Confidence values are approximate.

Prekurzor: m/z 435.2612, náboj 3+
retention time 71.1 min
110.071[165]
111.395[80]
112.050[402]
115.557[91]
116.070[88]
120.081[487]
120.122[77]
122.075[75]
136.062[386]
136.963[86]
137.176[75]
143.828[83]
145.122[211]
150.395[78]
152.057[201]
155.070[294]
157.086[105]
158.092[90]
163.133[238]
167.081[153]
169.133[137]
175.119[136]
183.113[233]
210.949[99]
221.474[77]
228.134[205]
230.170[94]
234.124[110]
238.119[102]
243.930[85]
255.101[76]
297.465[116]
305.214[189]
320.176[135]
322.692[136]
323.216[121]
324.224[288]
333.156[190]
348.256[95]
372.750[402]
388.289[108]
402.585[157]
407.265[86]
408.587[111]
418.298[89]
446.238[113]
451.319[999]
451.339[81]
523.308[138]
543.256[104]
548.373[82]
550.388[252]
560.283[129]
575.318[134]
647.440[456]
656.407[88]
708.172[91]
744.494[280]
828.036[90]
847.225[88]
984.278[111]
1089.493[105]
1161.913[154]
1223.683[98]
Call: LNFANPPVK[TMTpro] (confidence 99%)
Cleavages seen: 6 of 8 | Source protein: mitogen-activated protein kinase kinase (Map2k4, A0ABK0L269) | Organism: Rattus norvegicus | Observed mass: 1302.762 Da
Explained peaks: 120.081 [immonium F], 228.134 [b2], 305.214 [intact tag], 324.224 [y3 2+], 333.156 [int NFA], 372.750 [y4 2+], 446.238 [b4], 451.319 [y1], 543.256 [b5-NH3], 550.388 [y2], 560.283 [b5], 647.440 [y3], 744.494 [y4]

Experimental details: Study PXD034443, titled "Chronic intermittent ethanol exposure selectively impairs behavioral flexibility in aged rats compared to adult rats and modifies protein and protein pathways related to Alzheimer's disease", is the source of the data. Biological source: Rattus norvegicus. Experimental condition: material: hippocampus; time: young adult (8 weeks old at start); extract: phosphopeptide enrichment; tmt mix: ethanol gavage and water gavage rats; fraction: 10. Digestion of the proteins employed trypsin. For these measurements the instrument was Q Exactive HF.